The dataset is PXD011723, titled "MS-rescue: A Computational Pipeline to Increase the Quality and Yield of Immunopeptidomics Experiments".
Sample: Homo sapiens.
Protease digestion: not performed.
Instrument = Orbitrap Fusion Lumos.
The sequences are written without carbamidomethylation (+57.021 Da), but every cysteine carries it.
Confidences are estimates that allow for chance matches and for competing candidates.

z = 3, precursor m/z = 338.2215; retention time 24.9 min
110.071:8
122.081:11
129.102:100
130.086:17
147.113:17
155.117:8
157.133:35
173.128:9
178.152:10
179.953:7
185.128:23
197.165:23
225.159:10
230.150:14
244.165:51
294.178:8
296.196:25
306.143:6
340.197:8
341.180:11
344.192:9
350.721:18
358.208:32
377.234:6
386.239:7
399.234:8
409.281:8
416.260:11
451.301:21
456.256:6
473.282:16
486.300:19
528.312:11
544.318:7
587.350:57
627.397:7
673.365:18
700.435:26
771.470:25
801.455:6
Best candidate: KLALTKNPK
Conf.: tentative, 50%
Alternative assignments: KIALTKNPK (tentative, 50%)
Identified fragments (best match): {"y1-H2O": 129.102, "y5": 587.350, "y2": 244.165, "int LA-CO": 157.133, "y3": 358.208, "y6": 700.435, "b3-NH3": 296.196, "y7": 771.470, "int LA": 185.128, "y4": 486.300, "y6++": 350.721, "y1": 147.113, "y1-NH3": 130.086, "int TK": 230.150, "y3-NH3": 341.180, "b2-NH3": 225.159, "int TKN": 344.192, "y3-H2O": 340.197, "b4-NH3": 409.281, "y5++": 294.178, "y7++": 386.239, "y7-H2O++": 377.234}